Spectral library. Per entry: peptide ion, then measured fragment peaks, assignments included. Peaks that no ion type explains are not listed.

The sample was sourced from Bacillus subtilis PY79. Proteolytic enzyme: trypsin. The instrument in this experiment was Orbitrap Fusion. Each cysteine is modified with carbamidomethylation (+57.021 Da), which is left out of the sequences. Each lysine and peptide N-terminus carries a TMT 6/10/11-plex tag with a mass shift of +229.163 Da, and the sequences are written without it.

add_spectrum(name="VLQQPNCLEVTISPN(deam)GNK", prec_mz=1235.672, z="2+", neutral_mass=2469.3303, data=[(212.10,4,"int PN"),(230.17,72,"whole tag"),(242.15,3,"int LQ"),(301.24,26,"a1"),(329.24,51,"b1"),(340.16,3,"int QPN"),(372.13,11,"int PNC"),(376.28,16,"y1"),(403.17,3,"int CLE"),(414.33,4,"a2"),(442.32,40,"b2"),(473.29,3,"y2-NH3"),(485.22,4,"int PNCL"),(490.32,8,"y2"),(530.32,3,"y3-NH3"),(542.39,13,"a3"),(547.34,100,"y3"),(570.38,58,"b3"),(614.26,11,"int PNCLE"),(645.34,5,"y4-NH3"),(662.37,32,"y4"),(670.45,25,"a4"),(698.44,55,"b4"),(713.33,4,"int PNCLEV"),(742.40,2,"y5-NH3"),(759.42,50,"y5"),(828.44,4,"y6-H2O"),(846.45,20,"y6"),(909.54,5,"b6"),(959.54,6,"y7"),(1041.57,7,"a7"),(1060.58,8,"y8"),(1069.57,8,"b7"),(1154.66,3,"a8"),(1159.66,5,"y9"),(1182.65,7,"b8"),(1283.70,3,"a9"),(1311.69,10,"b9"),(1410.76,4,"b10"),(1493.80,2,"b11-H2O"),(1511.81,3,"b11")])
ID confidence: secure

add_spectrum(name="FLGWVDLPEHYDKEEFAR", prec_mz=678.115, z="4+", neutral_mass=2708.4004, data=[(110.07,60,"immonium H"),(120.08,26,"immonium F"),(136.08,31,"immonium Y"),(159.09,19,"immonium W"),(175.12,15,"y1"),(230.17,95,"whole tag"),(377.24,14,"b1"),(547.35,41,"b3"),(705.43,19,"a4"),(733.43,39,"b4"),(947.52,74,"b6"),(1008.57,31,"y6"),(1123.59,15,"y7"),(1286.67,53,"y8"),(1423.72,62,"y9"),(1552.76,18,"y10"),(1649.82,100,"y11")])
ID confidence: probable

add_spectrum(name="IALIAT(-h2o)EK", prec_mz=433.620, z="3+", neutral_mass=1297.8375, data=[(213.09,6,"int T(-h2o)E"),(230.17,32,"whole tag"),(315.26,10,"a1"),(343.25,30,"b1"),(376.28,27,"y1"),(386.30,9,"a2"),(414.29,100,"b2"),(487.31,12,"y2-H2O"),(499.38,13,"a3"),(505.32,6,"y2"),(527.38,61,"b3"),(588.36,3,"y3"),(612.47,1,"a4"),(640.46,7,"b4"),(641.38,2,"y4-H2O"),(659.39,46,"y4"),(711.50,1,"b5"),(772.48,5,"y5")])
ID confidence: probable

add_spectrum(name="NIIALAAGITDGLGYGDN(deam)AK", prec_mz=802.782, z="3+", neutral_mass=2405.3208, data=[(136.08,30,"immonium Y"),(143.12,6,"int GI-CO"),(171.11,4,"int GI"),(197.13,6,"int IT-H2O"),(215.14,5,"int IT"),(230.17,69,"whole tag"),(274.10,4,"int TDG"),(344.21,11,"b1"),(376.28,66,"y1"),(429.30,8,"a2"),(447.31,70,"y2"),(457.30,27,"b2"),(562.34,29,"y3"),(570.38,35,"b3"),(641.42,100,"b4"),(677.37,10,"y4"),(734.39,41,"y5"),(754.50,88,"b5"),(825.54,81,"b6"),(896.58,27,"b7"),(897.45,14,"y6"),(953.60,67,"b8"),(954.47,34,"y7"),(1066.68,7,"b9"),(1067.56,5,"y8"),(1124.58,14,"y9"),(1239.61,10,"y10"),(1340.65,5,"y11")])
ID confidence: secure

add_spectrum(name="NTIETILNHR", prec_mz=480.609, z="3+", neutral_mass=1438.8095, data=[(102.05,12,"immonium E"),(110.07,18,"immonium H"),(175.12,30,"y1"),(230.17,64,"whole tag"),(295.15,9,"y2-NH3"),(312.18,12,"y2"),(344.21,25,"b1"),(409.20,11,"y3-NH3"),(417.27,23,"a2"),(426.22,30,"y3"),(427.25,10,"b2-H2O"),(445.26,100,"b2"),(530.35,17,"a3"),(539.31,67,"y4"),(558.35,37,"b3"),(652.39,27,"y5"),(659.40,9,"a4"),(687.39,58,"b4"),(753.44,33,"y6"),(770.43,21,"b5-H2O"),(788.44,32,"b5"),(864.47,9,"y7-H2O"),(882.48,23,"y7")])
ID confidence: secure